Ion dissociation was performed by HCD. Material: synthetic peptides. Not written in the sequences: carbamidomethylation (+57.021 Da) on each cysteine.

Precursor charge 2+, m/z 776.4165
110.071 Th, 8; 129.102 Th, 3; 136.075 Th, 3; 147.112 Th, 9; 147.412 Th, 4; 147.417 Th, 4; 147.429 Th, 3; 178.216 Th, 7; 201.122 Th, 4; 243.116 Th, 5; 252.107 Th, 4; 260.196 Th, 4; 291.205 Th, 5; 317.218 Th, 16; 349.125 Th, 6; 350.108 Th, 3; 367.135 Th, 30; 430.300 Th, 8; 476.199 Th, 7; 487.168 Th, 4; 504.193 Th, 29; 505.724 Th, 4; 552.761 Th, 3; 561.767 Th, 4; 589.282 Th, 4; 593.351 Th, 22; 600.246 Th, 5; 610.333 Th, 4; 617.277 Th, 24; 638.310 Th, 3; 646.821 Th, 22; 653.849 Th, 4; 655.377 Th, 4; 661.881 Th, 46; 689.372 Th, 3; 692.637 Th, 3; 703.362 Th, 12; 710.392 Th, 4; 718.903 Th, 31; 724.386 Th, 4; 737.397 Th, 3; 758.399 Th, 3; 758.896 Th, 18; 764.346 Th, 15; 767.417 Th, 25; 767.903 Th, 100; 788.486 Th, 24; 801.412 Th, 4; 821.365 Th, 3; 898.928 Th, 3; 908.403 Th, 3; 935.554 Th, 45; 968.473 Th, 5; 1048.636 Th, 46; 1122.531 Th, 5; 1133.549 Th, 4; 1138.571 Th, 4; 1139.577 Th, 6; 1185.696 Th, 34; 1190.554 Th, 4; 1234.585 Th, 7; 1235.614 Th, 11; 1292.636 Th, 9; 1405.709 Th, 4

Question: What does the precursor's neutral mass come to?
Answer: A neutral mass of 1550.818 Da follows from (m/z − 1.00728) × 2.

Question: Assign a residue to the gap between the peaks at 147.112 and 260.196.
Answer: Between the peaks lies a gap of 113.084, matching leucine or isoleucine (L/I), for which the residue mass is 113.084.

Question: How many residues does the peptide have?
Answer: It contains 14 residues.

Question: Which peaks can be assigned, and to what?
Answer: y1 +K (147.112); y2 +I (260.196); y3 +G (317.218); y4 +L (430.300); y8 (788.486); y9 +F (935.554); y10 +L (1048.636); y11 +H (1185.696); y11²⁺ (593.351); y12²⁺ +H (661.881); y13²⁺ +N (718.903); b3 +DNH (367.135); b4 +H (504.193); b5 +L (617.277); b6 +F (764.346); b7 +G (821.365); b8 +S (908.403); b10 +TL (1122.531); b10²⁺ (561.767); b11 +L (1235.614); b12 +G (1292.636); b12²⁺ (646.821); b13 +I (1405.709); b13²⁺ (703.362); y1-H2O (129.102); y13-NH3²⁺ (710.392); b3-H2O (349.125); b3-NH3 (350.108); b4-NH3 (487.168); b5-NH3 (600.246); b10-H2O²⁺ (552.761); b12-NH3²⁺ (638.310); a4 (476.199); a5 (589.282); prec-H2O²⁺ (767.417); prec-NH3²⁺ (767.903); NH internal (252.107); imm. H (110.071)

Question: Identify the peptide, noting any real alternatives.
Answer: DNHHLFGSTLLGIK, probability 0.99